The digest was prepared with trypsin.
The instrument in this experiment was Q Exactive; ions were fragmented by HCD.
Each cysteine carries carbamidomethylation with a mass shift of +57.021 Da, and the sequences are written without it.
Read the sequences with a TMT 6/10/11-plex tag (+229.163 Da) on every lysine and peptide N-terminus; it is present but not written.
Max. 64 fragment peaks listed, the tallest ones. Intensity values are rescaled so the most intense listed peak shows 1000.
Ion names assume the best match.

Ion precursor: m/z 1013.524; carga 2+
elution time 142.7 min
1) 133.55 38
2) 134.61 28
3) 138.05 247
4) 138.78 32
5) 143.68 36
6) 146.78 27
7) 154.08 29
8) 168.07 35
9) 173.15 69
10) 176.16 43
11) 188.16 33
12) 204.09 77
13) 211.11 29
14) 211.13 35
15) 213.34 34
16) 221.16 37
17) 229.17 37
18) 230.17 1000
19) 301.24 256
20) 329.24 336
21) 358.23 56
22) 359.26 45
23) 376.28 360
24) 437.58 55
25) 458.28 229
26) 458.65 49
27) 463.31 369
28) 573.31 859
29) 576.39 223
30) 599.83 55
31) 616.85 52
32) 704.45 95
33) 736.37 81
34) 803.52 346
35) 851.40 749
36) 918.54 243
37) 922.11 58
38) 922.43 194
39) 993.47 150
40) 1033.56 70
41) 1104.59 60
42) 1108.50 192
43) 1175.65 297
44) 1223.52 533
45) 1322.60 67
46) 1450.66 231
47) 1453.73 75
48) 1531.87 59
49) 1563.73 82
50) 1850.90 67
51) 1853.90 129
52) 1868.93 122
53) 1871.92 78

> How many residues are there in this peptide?
Residues: 14.

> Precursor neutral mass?
That works out to 2025.033 Da: (m/z − 1.00728) × 2.

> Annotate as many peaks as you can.
y1 +K = 376.28; y2 +S = 463.31; y3 +L = 576.39; y4 +Q = 704.45; y5 +V = 803.52; y6 +D = 918.54; y7 +D = 1033.56; y9 +AA = 1175.65; y11 +YD = 1453.73; b1 +V = 329.24; b2 +E = 458.28; b3 +D = 573.31; b4 +Y = 736.37; b5 +D = 851.40; b6 +A = 922.43; b7 +A = 993.47; b8 +D = 1108.50; b9 +D = 1223.52; b10 +V = 1322.60; b11 +Q = 1450.66; b12 +L = 1563.73; a1 = 301.24; cleaved tag = 230.17

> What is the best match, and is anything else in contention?
VEDYDAADDVQLSK (secure, 99%)